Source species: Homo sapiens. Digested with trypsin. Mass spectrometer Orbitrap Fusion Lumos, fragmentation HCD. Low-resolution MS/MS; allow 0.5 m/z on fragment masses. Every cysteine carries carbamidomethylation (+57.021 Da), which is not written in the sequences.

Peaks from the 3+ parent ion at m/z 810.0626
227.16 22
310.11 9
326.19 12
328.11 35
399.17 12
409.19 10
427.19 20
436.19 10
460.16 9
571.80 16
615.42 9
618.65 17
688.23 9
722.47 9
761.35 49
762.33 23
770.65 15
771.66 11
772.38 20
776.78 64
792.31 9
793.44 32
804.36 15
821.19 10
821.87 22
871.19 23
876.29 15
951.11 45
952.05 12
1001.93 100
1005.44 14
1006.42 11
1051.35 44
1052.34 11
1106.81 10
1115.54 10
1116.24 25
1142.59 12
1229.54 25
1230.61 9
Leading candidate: TPEVTCVVVDVSHEDPEVQFK[Methyl] (weak); alternatively TPEVTCVVVDVSHEDPE[Methyl]VQFK (weak)
Observed mass: 2427.166 Da
Assignments under the best match:
227.16 22 ?
310.11 9 b3-H2O+
326.19 12 ?
328.11 35 b3+
399.17 12 a4+
409.19 10 b4-H2O+
427.19 20 b4+
436.19 10 y3+
460.16 9 ?
571.80 16 y9++
615.42 9 y10++
618.65 17 ?
688.23 9 b6+
722.47 9 y12++
761.35 49 y6+
762.33 23 y6+ isotope
770.65 15 ?
771.66 11 ?
772.38 20 ?
776.78 64 b14++
792.31 9 ?
793.44 32 ?
804.36 15 p-H2O+++
821.19 10 ?
821.87 22 y14++
871.19 23 y15++
876.29 15 y7+
951.11 45 y16++
952.05 12 ?
1001.93 100 y17++
1005.44 14 y8+
1006.42 11 y8+ isotope
1051.35 44 y18++
1052.34 11 ?
1106.81 10 ?
1115.54 10 y19++
1116.24 25 ?
1142.59 12 y9+
1229.54 25 y10+
1230.61 9 y10+ isotope